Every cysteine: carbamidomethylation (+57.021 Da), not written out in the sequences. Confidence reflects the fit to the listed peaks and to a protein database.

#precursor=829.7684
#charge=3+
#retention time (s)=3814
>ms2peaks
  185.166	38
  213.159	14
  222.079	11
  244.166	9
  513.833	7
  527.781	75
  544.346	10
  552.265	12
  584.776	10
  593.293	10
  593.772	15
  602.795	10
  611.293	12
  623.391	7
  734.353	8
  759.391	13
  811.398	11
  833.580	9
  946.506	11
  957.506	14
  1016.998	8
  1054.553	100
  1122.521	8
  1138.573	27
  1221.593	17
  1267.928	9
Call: VIPNHDKAAPTSTTPPSNDKTAPK, probability 45%; alternatively VLPNHDKAAPTSTTPPSNDKTAPK, probability 45%
Precursor neutral mass: 2486.283 Da
Fragment matches (top candidate): 244.166 y2 +PK; 544.346 y5 +KTA; 957.506 y9; 1054.553 y10 +P; 527.781 y10^2+; 213.159 b2 +VI; 946.506 b9; 1138.573 y11-17; 185.166 a2

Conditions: Sample from Staphylococcus aureus. Enzyme: trypsin.